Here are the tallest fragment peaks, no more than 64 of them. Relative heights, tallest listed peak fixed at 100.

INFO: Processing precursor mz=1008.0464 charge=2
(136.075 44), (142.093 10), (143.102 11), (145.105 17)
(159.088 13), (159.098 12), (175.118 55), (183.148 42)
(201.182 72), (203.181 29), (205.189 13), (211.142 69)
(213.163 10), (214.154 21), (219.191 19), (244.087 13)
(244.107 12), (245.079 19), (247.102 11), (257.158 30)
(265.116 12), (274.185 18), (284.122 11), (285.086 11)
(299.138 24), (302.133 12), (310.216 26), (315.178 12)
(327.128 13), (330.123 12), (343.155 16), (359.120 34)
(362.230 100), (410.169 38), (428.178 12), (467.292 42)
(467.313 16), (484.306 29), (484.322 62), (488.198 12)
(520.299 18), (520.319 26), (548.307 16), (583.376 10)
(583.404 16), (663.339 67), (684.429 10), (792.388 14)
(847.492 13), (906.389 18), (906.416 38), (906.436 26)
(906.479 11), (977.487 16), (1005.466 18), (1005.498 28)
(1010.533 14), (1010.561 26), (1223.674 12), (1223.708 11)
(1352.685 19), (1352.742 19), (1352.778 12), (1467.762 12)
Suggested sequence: [iTRAQ8plex]-GWDENVYYTVPLVR (confidence 99%)
Modifications: an iTRAQ 8-plex tag on the N-terminus
Formula: C87[13C]7H139N22[15N]O26
Monoisotopic mass: 2014.0467 Da
Mass error: +15.7 ppm
Explained intensity: 57%
Backbone bonds with an ion: 12 of 13
Protein's organism: Rattus norvegicus
Peaks accounted for: 136.075 -> imm. Y; 175.118 -> y1; 183.148 -> internal-PL-CO; 211.142 -> internal-PL; 257.158 -> y2-NH3; 265.116 -> internal-YT; 274.185 -> y2; 359.120 -> internal-DEN; 362.230 -> b1; 410.169 -> internal-YYT-H2O; 428.178 -> internal-YYT; 467.292 -> y4-NH3; 484.322 -> y4; 520.319 -> a2; 548.307 -> b2; 583.404 -> y5; 663.339 -> b3; 684.429 -> y6; 792.388 -> b4; 847.492 -> y7; 906.416 -> b5; 1005.498 -> b6; 1010.561 -> y8; 1223.674 -> y10; 1352.742 -> y11; 1467.762 -> y12

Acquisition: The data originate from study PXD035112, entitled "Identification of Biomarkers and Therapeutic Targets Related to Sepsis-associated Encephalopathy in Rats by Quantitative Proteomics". In terms of species, the sample is from Rattus norvegicus. Experimental condition: strain: Sprague-Dawley; material: whole brain tissue; time: 24 h after surgery; mixed groups: cecal ligation and puncture sepsis and sham surgery. Protein digestion was performed with trypsin. Note that the instrument was TripleTOF 5600.